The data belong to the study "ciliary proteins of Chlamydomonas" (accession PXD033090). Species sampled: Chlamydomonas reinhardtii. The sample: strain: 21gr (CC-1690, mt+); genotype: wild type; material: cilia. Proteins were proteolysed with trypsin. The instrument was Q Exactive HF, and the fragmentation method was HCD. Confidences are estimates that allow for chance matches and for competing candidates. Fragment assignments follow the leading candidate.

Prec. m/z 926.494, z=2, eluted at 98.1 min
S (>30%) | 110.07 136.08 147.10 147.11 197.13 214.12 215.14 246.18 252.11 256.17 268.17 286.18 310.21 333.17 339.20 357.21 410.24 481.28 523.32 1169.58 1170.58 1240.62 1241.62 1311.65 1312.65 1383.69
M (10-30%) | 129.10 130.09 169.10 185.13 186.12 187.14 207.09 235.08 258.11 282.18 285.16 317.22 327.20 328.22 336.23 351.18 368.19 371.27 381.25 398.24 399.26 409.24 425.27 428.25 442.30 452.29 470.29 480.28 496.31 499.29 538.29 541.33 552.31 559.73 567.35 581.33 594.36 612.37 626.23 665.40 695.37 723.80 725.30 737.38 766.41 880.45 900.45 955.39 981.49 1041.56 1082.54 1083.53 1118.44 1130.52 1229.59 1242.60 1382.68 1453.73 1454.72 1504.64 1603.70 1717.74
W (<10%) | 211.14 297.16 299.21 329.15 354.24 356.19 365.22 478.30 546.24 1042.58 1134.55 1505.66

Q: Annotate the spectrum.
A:
310.21: b3-18
1241.62: y12 M+1
136.08: immonium Y
1312.65: y13 M+1
357.21: TLAA internal
286.18: TLA internal
147.11: y1
1240.62: y12
215.14: b2
1169.58: y11
214.12: AAA internal
246.18: y2
1311.65: y13
523.32: b6-18
268.17: TLA-18 internal
256.17: LAA internal
197.13: b2-18
452.29: b5-18
480.28: y4
317.22: y3
541.33: b6
285.16: AAAA internal
399.26: b4
695.37: y6
129.10: y1-18
470.29: b5
981.49: y9
1382.68: y14
130.09: y1-17
187.14: a2
1082.54: y10
327.20: LAAA internal
381.25: b4-18
766.41: y7
594.36: b7-18
328.22: b3
880.45: y8
581.33: y5
371.27: a4
612.37: b7
442.30: a5
665.40: b8-18
1453.73: y15
299.21: y3-18

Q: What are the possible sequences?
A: LTLAAAAASTTNANTYAVK 99%

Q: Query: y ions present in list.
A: y1, y2, y3, y4, y5, y6, y7, y8, y9, y10, y11, y12, y13, y14 and y15.